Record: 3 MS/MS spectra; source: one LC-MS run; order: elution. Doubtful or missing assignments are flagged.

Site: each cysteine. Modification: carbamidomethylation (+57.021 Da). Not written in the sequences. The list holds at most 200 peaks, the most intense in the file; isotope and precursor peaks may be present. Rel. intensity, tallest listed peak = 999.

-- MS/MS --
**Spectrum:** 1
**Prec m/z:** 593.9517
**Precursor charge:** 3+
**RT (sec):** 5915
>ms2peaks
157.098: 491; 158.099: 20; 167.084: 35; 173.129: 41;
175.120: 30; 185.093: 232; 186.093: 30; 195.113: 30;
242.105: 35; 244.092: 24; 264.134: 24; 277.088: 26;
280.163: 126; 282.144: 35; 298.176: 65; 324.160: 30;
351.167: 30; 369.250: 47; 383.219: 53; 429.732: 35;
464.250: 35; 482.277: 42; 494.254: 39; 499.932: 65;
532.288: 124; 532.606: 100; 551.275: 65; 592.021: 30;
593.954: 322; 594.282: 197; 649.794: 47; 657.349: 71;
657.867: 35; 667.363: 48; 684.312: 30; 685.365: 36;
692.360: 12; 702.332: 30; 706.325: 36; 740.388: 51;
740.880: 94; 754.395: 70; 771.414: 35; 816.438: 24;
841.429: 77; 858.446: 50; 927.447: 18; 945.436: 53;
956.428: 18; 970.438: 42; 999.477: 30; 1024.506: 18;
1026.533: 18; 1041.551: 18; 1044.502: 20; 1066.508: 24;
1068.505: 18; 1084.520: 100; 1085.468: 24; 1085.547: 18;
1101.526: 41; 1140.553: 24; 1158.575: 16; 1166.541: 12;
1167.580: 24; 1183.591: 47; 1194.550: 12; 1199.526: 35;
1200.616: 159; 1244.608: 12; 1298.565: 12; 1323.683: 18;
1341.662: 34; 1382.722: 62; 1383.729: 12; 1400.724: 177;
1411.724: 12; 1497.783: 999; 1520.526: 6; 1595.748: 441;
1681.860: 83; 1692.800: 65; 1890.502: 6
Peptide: SPPSIVNESS(ph)GQVSRR
Confidence: 0.55
Other candidates: SPPSIVNES(ph)SGQVSRR, 0.25; SPPSIVNESSGQVS(ph)RR, 0.20
Localization is not certain.
Neutral mass: 1778.833 Da
What each peak is, taking the likeliest candidate:
- a2, 157.10
- b2-H2O, 167.08
- y1, 175.12
- b2, 185.09
- internal-PP, 195.11
- internal-NE, 244.09
- b3-H2O, 264.13
- internal-PSI-H2O, 280.16
- b3, 282.14
- internal-PSI, 298.18
- b4-H2O, 351.17
- y8-H3PO4++, 429.73
- b5-H2O, 464.25
- y9-H3PO4++, 494.25
- y10-H3PO4++, 551.28
- y11++, 649.79
- y12-H3PO4++, 657.35
- y6-NH3, 685.37
- y12++, 706.33
- y7-H3PO4, 771.41
- y8-H3PO4, 858.45
- y8, 956.43
- y9, 1085.47
- y10-H3PO4, 1101.53
- y10, 1199.53
- y11-H3PO4, 1200.62
- y11, 1298.57
- y13-H3PO4, 1400.72
- y14-H3PO4, 1497.78
- y14, 1595.75
- y15, 1692.80

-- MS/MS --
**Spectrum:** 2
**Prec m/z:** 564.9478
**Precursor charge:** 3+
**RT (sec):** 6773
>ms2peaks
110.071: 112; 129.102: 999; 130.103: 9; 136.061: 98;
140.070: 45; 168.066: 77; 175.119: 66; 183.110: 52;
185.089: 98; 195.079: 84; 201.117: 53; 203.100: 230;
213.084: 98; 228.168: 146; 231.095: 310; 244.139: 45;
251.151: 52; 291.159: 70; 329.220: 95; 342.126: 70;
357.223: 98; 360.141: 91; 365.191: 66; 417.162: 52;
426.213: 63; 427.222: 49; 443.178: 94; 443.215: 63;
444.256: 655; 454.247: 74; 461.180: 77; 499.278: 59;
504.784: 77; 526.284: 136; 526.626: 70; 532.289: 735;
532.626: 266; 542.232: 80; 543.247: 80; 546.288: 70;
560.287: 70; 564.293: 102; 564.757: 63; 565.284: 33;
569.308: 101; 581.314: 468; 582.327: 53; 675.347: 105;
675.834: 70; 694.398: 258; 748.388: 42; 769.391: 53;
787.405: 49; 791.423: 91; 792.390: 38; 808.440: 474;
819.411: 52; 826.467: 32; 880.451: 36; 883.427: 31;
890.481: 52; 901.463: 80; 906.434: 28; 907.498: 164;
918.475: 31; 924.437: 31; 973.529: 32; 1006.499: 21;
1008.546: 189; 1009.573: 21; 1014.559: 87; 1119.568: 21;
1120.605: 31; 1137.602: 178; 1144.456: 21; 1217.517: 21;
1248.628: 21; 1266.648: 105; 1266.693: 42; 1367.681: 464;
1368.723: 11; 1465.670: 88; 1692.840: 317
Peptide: VKTEETVNLHSLS(ph)R
Confidence: 0.90
Other candidates: VKTEETVNLHS(ph)LSR, 0.05
Localization is not certain.
Backbone bonds with an ion: 7 of 13
Neutral mass: 1691.822 Da
What each peak is, taking the likeliest candidate:
- immonium H, 110.07
- y1, 175.12
- b2, 228.17
- y2-H3PO4, 244.14
- internal-LH, 251.15
- y5-H3PO4++, 291.16
- b3, 329.22
- y3-H3PO4, 357.22
- internal-TEE, 360.14
- internal-NLH, 365.19
- y4-H3PO4, 444.26
- y9-H3PO4++, 504.78
- p-H3PO4+++, 532.29
- p-H3PO4+++ isotope, 532.63
- y4, 542.23
- y10-H3PO4++, 569.31
- y5-H3PO4, 581.31
- y6-H3PO4, 694.40
- y13-H3PO4++, 748.39
- b7, 787.41
- y6, 792.39
- y7-H3PO4, 808.44
- b8, 901.46
- y7, 906.43
- y8-H3PO4, 907.50
- y9-H3PO4, 1008.55
- b9, 1014.56
- y10-H3PO4, 1137.60
- y11-H3PO4, 1266.65
- y12-H3PO4, 1367.68
- y12, 1465.67
- p, 1692.84

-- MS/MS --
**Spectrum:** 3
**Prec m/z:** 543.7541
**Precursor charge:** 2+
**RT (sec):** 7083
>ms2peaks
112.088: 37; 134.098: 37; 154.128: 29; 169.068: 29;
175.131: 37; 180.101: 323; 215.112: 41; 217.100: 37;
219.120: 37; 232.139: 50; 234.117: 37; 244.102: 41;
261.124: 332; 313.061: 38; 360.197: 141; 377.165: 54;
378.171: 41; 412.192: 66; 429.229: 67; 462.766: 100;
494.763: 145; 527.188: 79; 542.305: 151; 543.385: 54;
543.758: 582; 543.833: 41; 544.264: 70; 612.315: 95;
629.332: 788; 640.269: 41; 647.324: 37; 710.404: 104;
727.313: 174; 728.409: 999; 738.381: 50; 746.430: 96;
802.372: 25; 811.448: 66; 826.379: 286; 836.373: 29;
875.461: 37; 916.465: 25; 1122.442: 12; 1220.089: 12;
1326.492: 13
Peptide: LM(ox)VSLS(ph)QGR
Confidence: 0.95
Other candidates: none
Backbone bonds with an ion: 6 of 8
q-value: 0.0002
Neutral mass: 1085.494 Da
What each peak is:
- y2-NH3, 215.11
- y2, 232.14
- b2, 261.12
- b3, 360.20
- p-H3PO4++, 494.76
- y4, 527.19
- b6-H3PO4, 629.33
- y5, 640.27
- b6, 727.31
- y7-H3PO4, 728.41
- y7, 826.38

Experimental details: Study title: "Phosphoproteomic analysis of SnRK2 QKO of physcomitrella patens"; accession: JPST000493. The enzyme used for digestion was trypsin. MS used: TripleTOF 5600.